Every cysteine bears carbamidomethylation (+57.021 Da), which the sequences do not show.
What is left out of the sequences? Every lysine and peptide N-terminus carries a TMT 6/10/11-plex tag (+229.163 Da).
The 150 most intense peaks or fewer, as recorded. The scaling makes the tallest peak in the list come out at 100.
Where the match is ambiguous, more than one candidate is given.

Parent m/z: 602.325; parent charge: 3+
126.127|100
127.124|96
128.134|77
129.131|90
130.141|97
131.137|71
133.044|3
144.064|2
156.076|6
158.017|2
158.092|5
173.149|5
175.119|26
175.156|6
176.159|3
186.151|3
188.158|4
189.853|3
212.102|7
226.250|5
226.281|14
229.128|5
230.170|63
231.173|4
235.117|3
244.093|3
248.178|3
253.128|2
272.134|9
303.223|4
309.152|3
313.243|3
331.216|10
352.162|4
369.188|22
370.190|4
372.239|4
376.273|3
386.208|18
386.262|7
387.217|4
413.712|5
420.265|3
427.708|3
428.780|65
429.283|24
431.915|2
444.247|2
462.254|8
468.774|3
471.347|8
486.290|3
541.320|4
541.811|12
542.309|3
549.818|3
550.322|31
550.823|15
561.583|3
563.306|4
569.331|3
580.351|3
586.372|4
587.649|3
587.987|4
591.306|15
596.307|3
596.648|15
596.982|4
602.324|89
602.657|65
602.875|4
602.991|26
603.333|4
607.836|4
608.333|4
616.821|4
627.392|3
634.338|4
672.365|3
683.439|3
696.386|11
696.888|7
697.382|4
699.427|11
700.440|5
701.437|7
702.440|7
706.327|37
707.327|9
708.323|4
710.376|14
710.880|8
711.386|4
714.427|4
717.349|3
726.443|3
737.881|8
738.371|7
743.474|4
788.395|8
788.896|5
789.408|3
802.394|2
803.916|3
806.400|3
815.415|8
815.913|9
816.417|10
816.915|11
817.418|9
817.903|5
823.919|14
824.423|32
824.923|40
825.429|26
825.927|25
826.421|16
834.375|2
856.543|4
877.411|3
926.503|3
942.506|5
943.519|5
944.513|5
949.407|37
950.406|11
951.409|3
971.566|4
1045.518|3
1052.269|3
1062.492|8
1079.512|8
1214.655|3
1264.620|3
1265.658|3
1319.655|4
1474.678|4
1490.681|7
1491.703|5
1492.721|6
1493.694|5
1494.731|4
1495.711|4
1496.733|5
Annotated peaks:
y1: 175.119
y3: 386.208
y4: 743.474
y4++: 372.239
y5: 856.543
y5++: 428.780
y6: 971.566
y6++: 486.290
y7++: 550.322
y8: 1214.655
y8++: 607.836
y9++: 672.365
y10++: 737.881
b1: 331.216
b2: 462.254
b3: 591.306
b4: 706.327
b5: 834.375
b6: 949.407
b7: 1062.492
b8++: 710.376
b10++: 815.913
y1-NH3: 158.092
y2-NH3: 272.134
y3-NH3: 369.188
y4-NH3: 726.443
y5-NH3++: 420.265
y7-H2O++: 541.320
y7-NH3++: 541.811
b2-H2O: 444.247
a1: 303.223
a3: 563.306
parent-NH3+++: 596.648
parent+++: 602.324
internal PN: 212.102
internal DQ: 244.093
internal LK: 471.347
internal DLK: 586.372
internal QDLK: 714.427
intact tag: 230.170
tag reporter: 126.127
tag reporter: 127.124
tag reporter: 128.134
tag reporter: 129.131
tag reporter: 130.141
tag reporter: 131.137
intact tag 13C: 231.173
y3-NH3 13C: 370.190
y5++ 13C: 429.283
y7-NH3++ 13C: 542.309
y7++ 13C: 550.823
parent-NH3+++ 13C: 596.982
parent+++ 13C: 602.657
parent+++ 13C2: 602.991
y8++ 13C: 608.333
b4 13C: 707.327
b8++ 13C: 710.880
b8++ 13C2: 711.386
b10++ 13C: 816.417
b10++ 13C2: 816.915
b10++ 13C3: 817.418
b6 13C: 950.406
b6 13C2: 951.409
Proposed sequence: TMEDQDLKPNR (99%)
Modifications: only the fixed ones
Molecular formula: C70[13C]8H131N19[15N]2O25S
Share of listed intensity explained: 73%
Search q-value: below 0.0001

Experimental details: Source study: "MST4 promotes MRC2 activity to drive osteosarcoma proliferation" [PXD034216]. Sampled organism(s): Homo sapiens. Recorded for this sample: strain: SaOS-2; material: osteosarcoma cells; tmt mix: MST4 overexpression and empty vector control, three replicates each. Peptides were generated by digestion with trypsin. These are HCD spectra acquired on Orbitrap Fusion.